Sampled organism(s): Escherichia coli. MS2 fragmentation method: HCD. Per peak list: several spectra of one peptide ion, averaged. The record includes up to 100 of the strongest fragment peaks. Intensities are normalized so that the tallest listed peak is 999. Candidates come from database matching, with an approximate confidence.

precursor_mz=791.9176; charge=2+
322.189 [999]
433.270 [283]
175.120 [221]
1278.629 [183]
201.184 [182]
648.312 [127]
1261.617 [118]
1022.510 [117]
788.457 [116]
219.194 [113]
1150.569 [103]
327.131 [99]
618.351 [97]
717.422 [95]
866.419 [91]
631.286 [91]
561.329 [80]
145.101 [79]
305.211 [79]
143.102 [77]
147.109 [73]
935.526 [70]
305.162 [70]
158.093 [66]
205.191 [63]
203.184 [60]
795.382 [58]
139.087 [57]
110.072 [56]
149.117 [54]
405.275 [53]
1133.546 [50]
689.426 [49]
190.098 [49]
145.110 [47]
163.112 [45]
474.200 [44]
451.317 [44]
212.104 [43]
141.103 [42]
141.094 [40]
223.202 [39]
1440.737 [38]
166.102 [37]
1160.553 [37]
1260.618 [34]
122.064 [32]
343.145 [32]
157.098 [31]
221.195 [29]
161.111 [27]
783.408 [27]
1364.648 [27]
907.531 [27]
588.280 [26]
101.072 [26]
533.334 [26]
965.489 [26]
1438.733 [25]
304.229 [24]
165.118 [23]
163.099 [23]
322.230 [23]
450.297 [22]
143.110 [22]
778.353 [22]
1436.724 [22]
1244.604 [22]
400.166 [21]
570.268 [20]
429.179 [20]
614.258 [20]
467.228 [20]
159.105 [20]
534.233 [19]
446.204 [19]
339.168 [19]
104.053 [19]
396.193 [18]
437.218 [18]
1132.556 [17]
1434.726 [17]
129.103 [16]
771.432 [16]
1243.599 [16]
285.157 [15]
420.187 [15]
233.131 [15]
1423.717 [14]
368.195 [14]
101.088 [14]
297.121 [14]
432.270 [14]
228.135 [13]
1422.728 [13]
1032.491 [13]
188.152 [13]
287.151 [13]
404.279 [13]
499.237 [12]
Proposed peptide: (itraq8)-QQGVAFPNDFR
Reliability: 0.99
Runners-up: nothing close
Mods: an iTRAQ 8-plex tag on the N-terminus; Molecular formula: C64[13C]7H107N20[15N]O20; Matched intensity: 59%
Identified fragments:
101.072  imm(Q)
129.103  int. GV-CO
157.098  int. GV
158.093  y1-NH3+
175.120  y1+
212.104  int. PN
228.135  int. GVA
285.157  int. QGV
305.162  y2-NH3+
305.211  whole tag
322.189  y2+
327.131  int. PND
405.275  a1+
420.187  y3-NH3+
433.270  b1+
437.218  y3+
474.200  int. FPND
533.334  a2+
534.233  y4-NH3+
561.329  b2+
618.351  b3+
631.286  y5-NH3+
648.312  y5+
689.426  a4+
717.422  b4+
771.432  b5-NH3+
778.353  y6-NH3+
783.408  parent-NH3++
788.457  b5+
795.382  y6+
866.419  y7+
907.531  a6+
935.526  b6+
965.489  y8+
1022.510  y9+
1132.556  y10-H2O+
1133.546  y10-NH3+
1150.569  y10+